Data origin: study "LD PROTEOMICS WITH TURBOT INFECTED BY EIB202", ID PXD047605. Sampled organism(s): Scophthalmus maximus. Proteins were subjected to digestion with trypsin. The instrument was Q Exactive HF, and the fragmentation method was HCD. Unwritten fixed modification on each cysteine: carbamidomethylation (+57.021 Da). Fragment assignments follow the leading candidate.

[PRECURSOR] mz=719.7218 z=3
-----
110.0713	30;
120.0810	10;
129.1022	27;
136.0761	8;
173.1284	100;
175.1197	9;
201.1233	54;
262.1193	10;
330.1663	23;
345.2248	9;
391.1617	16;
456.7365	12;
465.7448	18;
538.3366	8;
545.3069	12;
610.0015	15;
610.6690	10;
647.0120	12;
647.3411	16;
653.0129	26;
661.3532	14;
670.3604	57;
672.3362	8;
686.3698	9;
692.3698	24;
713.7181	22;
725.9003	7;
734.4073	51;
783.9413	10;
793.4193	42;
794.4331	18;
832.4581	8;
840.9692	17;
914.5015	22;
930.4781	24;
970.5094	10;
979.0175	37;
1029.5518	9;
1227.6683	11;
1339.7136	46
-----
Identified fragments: 175.1197 [y1] | 345.2248 [y3] | 545.3069 [y5] | 692.3698 [y6] | 793.4193 [y7] | 930.4781 [y8] | 465.7448 [y8 2+] | 1339.7136 [y13] | 670.3604 [y13 2+] | 734.4073 [y14 2+] | 783.9413 [y15 2+] | 840.9692 [y16 2+] | 914.5015 [y17 2+] | 610.0015 [y17 3+] | 979.0175 [y18 2+] | 653.0129 [y18 3+] | 201.1233 [b2] | 330.1663 [b3] | 1227.6683 [b12] | 456.7365 [y8-H2O 2+] | 661.3532 [y13-H2O 2+] | 725.9003 [y14-NH3 2+] | 832.4581 [y16-NH3 2+] | 970.5094 [y18-NH3 2+] | 672.3362 [b6-H2O] | 173.1284 [a2] | 713.7181 [p-H2O 3+] | 262.1193 [int(FN)] | 391.1617 [int(EFN)] | 110.0713 [H immonium] | 120.0810 [F immonium]
Peptide call: TVEFNVKPGGVVHTFAEGIR
Match confidence: very high, 99%
Not ruled out: none close
Mods: none | Precursor mass error: +2.7 ppm | Bonds covered: 12 of 19 | Protein match: Myeloid-derived growth factor (mydgf, A0A8D3CDC0) | Neutral mass: 2156.144 Da | Residues the ladder does not order: T1-V2, P8-V12, A16-E17, G18-I19